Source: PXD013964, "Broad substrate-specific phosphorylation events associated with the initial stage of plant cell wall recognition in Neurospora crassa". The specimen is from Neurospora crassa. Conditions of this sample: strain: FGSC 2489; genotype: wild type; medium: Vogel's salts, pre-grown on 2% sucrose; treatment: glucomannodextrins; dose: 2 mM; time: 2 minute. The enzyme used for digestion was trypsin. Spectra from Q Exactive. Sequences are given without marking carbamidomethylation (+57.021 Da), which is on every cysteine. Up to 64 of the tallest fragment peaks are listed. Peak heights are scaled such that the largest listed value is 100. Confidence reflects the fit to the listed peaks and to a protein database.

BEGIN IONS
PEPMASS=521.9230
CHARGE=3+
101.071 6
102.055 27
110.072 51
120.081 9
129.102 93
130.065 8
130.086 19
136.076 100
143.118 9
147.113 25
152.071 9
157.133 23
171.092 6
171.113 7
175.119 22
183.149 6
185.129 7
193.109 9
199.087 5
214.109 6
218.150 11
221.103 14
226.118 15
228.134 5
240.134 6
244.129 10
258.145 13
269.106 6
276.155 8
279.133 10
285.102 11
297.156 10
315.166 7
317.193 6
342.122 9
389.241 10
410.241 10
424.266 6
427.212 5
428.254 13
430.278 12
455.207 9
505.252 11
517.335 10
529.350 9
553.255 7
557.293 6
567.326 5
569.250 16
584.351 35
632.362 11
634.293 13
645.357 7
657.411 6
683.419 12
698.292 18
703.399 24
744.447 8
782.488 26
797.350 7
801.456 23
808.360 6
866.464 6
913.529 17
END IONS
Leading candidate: HM(+15.99)GLNEYADKIEK, probability 99%
Chemical formula: C67H106N18O23S
Theoretical neutral mass: 1562.7399 Da
Mass error: +4.6 ppm
Explained intensity: 56%
Cleavages seen: 11 of 12
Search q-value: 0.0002
Source protein: Isocitrate dehydrogenase [NAD] subunit 2, mitochondrial (tca-4, Q7S9K8)
Organism: Neurospora crassa
Residues the ladder does not order: H1-M2
Explained peaks: 147.11 (y1) | 276.16 (y2) | 389.24 (y3) | 517.34 (y4) | 632.36 (y5) | 703.40 (y6) | 866.46 (y7) | 285.10 (b2) | 342.12 (b3) | 455.21 (b4) | 569.25 (b5) | 698.29 (b6) | 129.10 (y1-H2O) | 130.09 (y1-NH3) | 258.15 (y2-H2O) | 221.10 (b2-CH4SO) | 505.25 (b5-CH4SO) | 634.29 (b6-CH4SO) | 427.21 (a4) | 315.17 (internal ADK) | 428.25 (internal ADKI) | 102.06 (immonium E) | 110.07 (immonium H) | 136.08 (immonium Y)